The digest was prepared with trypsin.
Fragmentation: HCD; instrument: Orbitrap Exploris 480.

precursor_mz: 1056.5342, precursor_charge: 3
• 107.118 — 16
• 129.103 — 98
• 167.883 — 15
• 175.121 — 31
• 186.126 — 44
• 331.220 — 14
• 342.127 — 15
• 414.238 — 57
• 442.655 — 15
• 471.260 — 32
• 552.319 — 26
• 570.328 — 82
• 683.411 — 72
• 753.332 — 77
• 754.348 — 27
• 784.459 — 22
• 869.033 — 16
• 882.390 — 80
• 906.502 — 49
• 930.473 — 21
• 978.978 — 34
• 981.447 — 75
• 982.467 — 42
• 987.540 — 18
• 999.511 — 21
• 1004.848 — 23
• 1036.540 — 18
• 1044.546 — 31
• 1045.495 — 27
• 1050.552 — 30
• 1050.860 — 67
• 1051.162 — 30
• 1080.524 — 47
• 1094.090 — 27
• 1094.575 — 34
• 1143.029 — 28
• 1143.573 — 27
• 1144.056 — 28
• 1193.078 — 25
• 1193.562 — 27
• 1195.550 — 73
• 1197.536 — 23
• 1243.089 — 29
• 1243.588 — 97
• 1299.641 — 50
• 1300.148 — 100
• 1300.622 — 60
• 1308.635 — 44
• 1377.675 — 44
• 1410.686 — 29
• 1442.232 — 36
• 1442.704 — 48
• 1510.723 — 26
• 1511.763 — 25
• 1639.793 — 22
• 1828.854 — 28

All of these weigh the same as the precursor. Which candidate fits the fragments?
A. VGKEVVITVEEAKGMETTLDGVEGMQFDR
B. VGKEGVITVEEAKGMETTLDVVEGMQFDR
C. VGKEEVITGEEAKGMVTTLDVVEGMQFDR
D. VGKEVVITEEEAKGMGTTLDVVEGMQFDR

Option B, VGKEGVITVEEAKGMETTLDVVEGMQFDR. b and y ions matched in the spectrum: 6 for A, 20 for B, 12 for C and 12 for D.

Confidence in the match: almost certain
Annotated peaks: 129.103 [a2], 175.121 [y1], 186.126 [int. GK], 414.238 [b4], 471.260 [b5], 552.319 [b6-H2O], 570.328 [b6], 683.411 [b7], 753.332 [y6], 784.459 [b8], 882.390 [y7], 930.473 [b18++], 981.447 [y8], 1044.546 [b20++], 1050.860 [p-NH3+++], 1080.524 [y9], 1094.090 [b21++], 1143.029 [y20++], 1195.550 [y10], 1243.089 [y22++], 1299.641 [y23++], 1300.148 [y23++ isotope], 1308.635 [y11], 1377.675 [y25++], 1510.723 [y13], 1511.763 [b15-NH3], 1639.793 [y14]